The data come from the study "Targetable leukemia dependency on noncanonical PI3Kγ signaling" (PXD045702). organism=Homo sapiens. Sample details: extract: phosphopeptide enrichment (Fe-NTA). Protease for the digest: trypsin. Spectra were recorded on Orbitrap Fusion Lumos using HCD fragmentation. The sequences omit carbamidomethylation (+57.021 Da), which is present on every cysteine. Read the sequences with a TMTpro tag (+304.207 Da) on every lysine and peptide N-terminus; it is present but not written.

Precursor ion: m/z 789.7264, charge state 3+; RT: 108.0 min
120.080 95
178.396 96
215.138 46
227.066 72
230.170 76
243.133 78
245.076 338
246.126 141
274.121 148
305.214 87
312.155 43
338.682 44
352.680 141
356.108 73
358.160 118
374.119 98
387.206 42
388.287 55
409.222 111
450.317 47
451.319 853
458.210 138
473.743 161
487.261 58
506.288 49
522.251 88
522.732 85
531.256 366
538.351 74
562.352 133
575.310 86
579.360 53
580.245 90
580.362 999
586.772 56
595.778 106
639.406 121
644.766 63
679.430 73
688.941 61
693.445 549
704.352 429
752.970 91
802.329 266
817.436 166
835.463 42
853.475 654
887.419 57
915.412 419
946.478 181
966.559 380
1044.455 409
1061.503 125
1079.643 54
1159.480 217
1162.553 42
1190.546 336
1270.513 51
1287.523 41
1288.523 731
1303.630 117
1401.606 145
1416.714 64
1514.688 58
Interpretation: SNS[Phospho]ELEDEILCLEK
Assignment confidence: 0.75
Also possible: S[Phospho]NSELEDEILCLEK (prob. 0.25)
The peaks do not settle the modification site.
Measured neutral mass: 2366.157 Da
Fragment matches, taking the likeliest candidate: y1 (451.319), y2 (580.362), y3 (693.445), y4 (853.475), y5 (966.559), y6 (1079.643), b2 (506.288), b4 (802.329), b5 (915.412), b6 (1044.455), b7 (1159.480), b8 (1288.523), b9 (1401.606), b10 (1514.688), y2-H2O (562.352), y4-H2O (835.463), b3-H3PO4 (575.310), b4-H3PO4 (704.352), b5-H3PO4 (817.436), b6-H3PO4 (946.478), b7-H3PO4 (1061.503), b8-H3PO4 (1190.546), b8-H2O (1270.513), b9-H3PO4 (1303.630), b10-H3PO4 (1416.714), a5 (887.419), internal EL-CO (215.138), internal ED-H2O (227.066), internal EL (243.133), internal ED (245.076), internal LC-CO (246.126), internal LC (274.121), internal EDE-H2O (356.108), internal LED (358.160), internal EDE (374.119), internal ILC (387.206), intact tag (305.214)